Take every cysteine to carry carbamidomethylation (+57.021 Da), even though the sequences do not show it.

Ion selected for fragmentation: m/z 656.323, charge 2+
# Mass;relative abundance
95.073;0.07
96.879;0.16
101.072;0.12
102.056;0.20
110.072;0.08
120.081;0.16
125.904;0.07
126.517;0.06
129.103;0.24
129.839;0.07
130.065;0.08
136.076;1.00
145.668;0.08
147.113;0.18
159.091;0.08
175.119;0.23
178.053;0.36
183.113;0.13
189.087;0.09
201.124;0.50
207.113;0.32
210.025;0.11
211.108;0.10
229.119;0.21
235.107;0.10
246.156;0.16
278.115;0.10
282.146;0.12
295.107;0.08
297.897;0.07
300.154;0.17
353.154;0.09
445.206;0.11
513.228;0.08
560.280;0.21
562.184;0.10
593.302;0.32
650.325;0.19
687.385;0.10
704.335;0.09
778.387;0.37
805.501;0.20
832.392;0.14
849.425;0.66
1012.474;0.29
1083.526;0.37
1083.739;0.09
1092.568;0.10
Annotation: 175.119: y_1 | 246.156: y_2 | 650.325: y_5 | 778.387: y_6 | 849.425: y_7 | 1012.474: y_8 | 1083.526: y_9 | 229.119: b_2 | 300.154: b_3 | 832.392: y_7-NH3 | 211.108: b_2-H2O | 282.146: b_3-H2O | 445.206: b_4-H2O | 102.056: a_1 | 201.124: a_2 | 207.113: int. AY-CO | 235.107: int. AY | 101.072: imm Q | 120.081: imm F | 136.076: imm Y
Likeliest peptide: EVAYAQEQFAR (99%)
Chemical formula: C58H86N16O19
Matched intensity: 61%
Bonds covered: 7 of 10
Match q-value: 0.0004
Residues whose order the peaks leave open: E1-V2, E7-F9

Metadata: The sample material stems from Saccharomyces cerevisiae. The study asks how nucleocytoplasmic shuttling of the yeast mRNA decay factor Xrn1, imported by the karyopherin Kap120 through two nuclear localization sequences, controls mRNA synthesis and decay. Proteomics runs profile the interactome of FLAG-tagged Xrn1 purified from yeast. The sample: treatment: anti-FLAG pull-down (bait Xrn1-FLAG); extract: SDS-PAGE in-gel tryptic digest. enzyme=trypsin. MS instrument: Q Exactive | fragmentation: HCD.